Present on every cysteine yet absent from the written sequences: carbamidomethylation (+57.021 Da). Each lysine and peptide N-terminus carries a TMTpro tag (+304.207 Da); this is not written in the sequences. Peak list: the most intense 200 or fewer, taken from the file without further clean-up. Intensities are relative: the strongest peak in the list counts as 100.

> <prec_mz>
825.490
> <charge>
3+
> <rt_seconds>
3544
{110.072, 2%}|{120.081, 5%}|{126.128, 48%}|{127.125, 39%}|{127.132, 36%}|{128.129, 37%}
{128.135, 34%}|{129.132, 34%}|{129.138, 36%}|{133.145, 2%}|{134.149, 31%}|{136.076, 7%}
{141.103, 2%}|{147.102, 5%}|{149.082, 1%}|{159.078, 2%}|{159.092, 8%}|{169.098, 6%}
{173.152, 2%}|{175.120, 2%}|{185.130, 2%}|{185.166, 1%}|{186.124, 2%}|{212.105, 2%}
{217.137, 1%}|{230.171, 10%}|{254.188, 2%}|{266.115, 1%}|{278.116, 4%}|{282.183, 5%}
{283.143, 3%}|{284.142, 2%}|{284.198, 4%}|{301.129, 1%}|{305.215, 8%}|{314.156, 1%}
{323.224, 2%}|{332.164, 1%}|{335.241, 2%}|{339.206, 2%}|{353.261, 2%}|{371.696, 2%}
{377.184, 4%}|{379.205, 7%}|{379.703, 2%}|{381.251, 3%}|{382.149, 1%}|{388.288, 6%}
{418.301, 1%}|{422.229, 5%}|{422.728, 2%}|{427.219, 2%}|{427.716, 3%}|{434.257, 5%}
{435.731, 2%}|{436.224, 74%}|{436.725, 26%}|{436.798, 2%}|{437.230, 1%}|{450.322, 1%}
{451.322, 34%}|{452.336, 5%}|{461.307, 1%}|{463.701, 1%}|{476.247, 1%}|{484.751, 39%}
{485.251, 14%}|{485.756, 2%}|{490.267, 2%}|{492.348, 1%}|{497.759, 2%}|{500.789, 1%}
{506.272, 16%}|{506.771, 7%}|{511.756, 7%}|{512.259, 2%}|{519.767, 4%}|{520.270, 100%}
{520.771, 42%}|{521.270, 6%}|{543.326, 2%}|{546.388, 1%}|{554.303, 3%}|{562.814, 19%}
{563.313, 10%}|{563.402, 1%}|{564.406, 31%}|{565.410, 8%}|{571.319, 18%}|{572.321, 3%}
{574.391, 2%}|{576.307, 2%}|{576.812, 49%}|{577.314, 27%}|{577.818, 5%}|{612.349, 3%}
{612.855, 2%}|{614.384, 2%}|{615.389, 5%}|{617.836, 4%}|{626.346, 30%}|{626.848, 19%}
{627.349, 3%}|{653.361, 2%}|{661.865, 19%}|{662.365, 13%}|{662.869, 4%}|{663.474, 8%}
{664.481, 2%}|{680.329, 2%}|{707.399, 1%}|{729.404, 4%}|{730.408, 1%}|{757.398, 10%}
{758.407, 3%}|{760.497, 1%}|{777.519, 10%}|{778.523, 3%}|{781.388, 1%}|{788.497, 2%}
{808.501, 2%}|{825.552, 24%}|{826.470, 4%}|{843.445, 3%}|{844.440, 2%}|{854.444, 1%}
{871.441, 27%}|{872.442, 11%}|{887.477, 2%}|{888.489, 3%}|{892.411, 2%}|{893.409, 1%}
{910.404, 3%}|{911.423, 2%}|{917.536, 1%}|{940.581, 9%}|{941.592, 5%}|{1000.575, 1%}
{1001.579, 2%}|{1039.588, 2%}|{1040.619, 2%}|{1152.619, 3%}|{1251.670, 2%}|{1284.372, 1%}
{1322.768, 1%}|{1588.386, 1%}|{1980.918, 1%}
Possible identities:
1. EHWNPAIVALVYNVLK (confidence 99%)
PTMs: only the fixed ones; Monoisotopic mass: 2473.4342 Da; Bonds covered: 14 of 15; Protein match: Serine/threonine-protein phosphatase 2A 56 kDa regulatory subunit epsilon isoform (Ppp2r5e, Q61151); Position in protein: 397-412; Species: Mus musculus; Observed mass: 2473.448 Da; Order not fixed by the main ion series: L10-V11
Marked peaks: 520.27 -> b6(2+), 436.22 -> b4(2+), 576.81 -> b7(2+), 126.13 -> reporter ion, 520.77 -> b6(2+) isotope, 127.13 -> reporter ion, 484.75 -> b5(2+), 128.13 -> reporter ion, 129.14 -> reporter ion, 127.13 -> reporter ion, 128.14 -> reporter ion, 129.13 -> reporter ion, 451.32 -> y1, 564.41 -> y2, 134.15 -> reporter ion, 626.35 -> b8(2+), 577.31 -> b7(2+) isotope, 871.44 -> b4, 436.73 -> b4(2+) isotope, 661.87 -> b9(2+), 626.85 -> b8(2+) isotope, 571.32 -> b2, 485.25 -> b5(2+) isotope, 662.37 -> b9(2+) isotope, 872.44 -> b4 isotope, 777.52 -> y4, 757.40 -> b3, 940.58 -> y5, 663.47 -> y3, 305.22 -> intact tag, 159.09 -> imm. W, 565.41 -> y2 isotope, 379.21 -> b3(2+), 136.08 -> imm. Y, 511.76 -> b6-NH3(2+), 169.10 -> internal-PA, 521.27 -> b6(2+) 2nd isotope, 434.26 -> b1, 577.82 -> b7(2+) 2nd isotope, 282.18 -> internal-PAI, 941.59 -> y5 isotope, 729.40 -> a3, 278.12 -> internal-YN, 662.87 -> b9(2+) 2nd isotope, 377.18 -> internal-VYN, 617.84 -> b8-NH3(2+), 284.20 -> internal-AIV, 758.41 -> b3 isotope, 572.32 -> b2 isotope, 283.14 -> internal-NPA, 1152.62 -> b7, 778.52 -> y4 isotope, 627.35 -> b8(2+) 2nd isotope, 843.45 -> a4, 427.72 -> b4-H2O(2+) isotope, 381.25 -> internal-PAIV, 212.11 -> internal-NP, 427.22 -> b4-H2O(2+), 543.33 -> a2, 512.26 -> b6-NH3(2+) isotope, 664.48 -> y3 isotope, 133.15 -> reporter ion, 185.13 -> internal-AI, 141.10 -> internal-PA-CO, 379.70 -> b3(2+) isotope, 110.07 -> imm. H, 490.27 -> internal-LVYN, 485.76 -> b5(2+) 2nd isotope, 437.23 -> b4(2+) 2nd isotope, 730.41 -> a3 isotope, 301.13 -> internal-WN, 760.50 -> y4-NH3

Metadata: Organism: Mus musculus. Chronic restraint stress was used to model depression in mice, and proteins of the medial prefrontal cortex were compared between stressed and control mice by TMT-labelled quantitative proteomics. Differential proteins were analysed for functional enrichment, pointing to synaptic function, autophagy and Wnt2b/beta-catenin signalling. Recorded for this sample: material: medial prefrontal cortex. Digest: trypsin. Tandem mass spectra were obtained on Orbitrap Fusion Lumos.